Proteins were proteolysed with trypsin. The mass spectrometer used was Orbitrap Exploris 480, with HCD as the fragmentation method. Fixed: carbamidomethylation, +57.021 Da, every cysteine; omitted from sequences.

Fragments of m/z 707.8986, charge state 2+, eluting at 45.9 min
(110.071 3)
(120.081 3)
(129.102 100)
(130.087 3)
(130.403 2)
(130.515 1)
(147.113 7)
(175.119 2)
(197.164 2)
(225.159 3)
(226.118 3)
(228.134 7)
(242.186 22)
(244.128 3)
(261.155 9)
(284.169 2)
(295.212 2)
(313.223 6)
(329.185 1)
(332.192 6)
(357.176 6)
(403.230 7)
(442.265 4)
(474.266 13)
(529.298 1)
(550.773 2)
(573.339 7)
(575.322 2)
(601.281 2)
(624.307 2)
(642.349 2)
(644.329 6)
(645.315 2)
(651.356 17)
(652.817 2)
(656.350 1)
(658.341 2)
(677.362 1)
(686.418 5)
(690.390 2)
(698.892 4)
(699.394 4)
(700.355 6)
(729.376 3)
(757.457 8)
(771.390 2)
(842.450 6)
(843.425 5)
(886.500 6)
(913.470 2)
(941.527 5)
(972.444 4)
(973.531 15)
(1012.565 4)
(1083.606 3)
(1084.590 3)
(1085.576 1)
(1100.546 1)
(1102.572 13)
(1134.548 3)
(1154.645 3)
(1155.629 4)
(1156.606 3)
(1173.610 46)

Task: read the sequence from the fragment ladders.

The 2+ precursor ion, m/z 707.8986, has neutral mass 1413.783 Da.

The y series is read from the C-terminus and starts from water plus a proton (19.018):
y1 147.113: +128.095 = K
y2 261.155: +114.042 = N
y3 332.192: +71.037 = A
y4 403.230: +71.038 = A
y5 474.266: +71.036 = A
y6 573.339: +99.073 = V
y7 686.418: +113.079 = L/I
y8 757.457: +71.039 = A
y9 886.500: +129.043 = E
y10 973.531: +87.031 = S
y11 1102.572: +129.041 = E
y12 1173.610: +71.038 = A
Intact peptide (MH+) less the final y ion: 241.18 = tentatively K + L/I, order unknown

b series | from N-terminus | start H+ (1.007):
b2 242.186: +241.179 = tentatively K + L/I, order unknown
b3 313.223: +71.037 = A
b4 442.265: +129.042 = E
b5 529.298: +87.033 = S
b6 658.341: +129.043 = E
b7 729.376: +71.035 = A
b9 941.527: +212.151 = tentatively L/I + V, order unknown
b10 1012.565: +71.038 = A
b11 1083.606: +71.041 = A
b12 1154.645: +71.039 = A
From the last b ion up to MH+ less water: 242.13 = tentatively E + L/I, or K + N, order unknown

So far the sequence reads <gap 241.179>AESEALVAAANK, with masses in place of the unread parts. Any L could be I.

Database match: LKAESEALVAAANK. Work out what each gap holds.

The gap of 241.179 is LK, calculated 241.179.
The whole peptide comes to 1413.783 Da, against 1413.783 measured.

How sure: 0.99
Interpreted peaks: y1 +K = 147.113; y2 +N = 261.155; y3 +A = 332.192; y4 +A = 403.230; y5 +A = 474.266; y6 +V = 573.339; y7 +L = 686.418; y8 +A = 757.457; y9 +E = 886.500; y10 +S = 973.531; y11 +E = 1102.572; y12 +A = 1173.610; y13++ +K = 651.356; b2 +LK = 242.186; b3 +A = 313.223; b4 +E = 442.265; b5 +S = 529.298; b6 +E = 658.341; b7 +A = 729.376; b9 +LV = 941.527; b10 +A = 1012.565; b11 +A = 1083.606; b12 +A = 1154.645; y1-H2O = 129.102; y1-NH3 = 130.087; y2-NH3 = 244.128; y13-H2O++ = 642.349; b2-NH3 = 225.159; b3-H2O = 295.212; precursor-H2O++ = 698.892; precursor-H2O++ iso1 = 699.394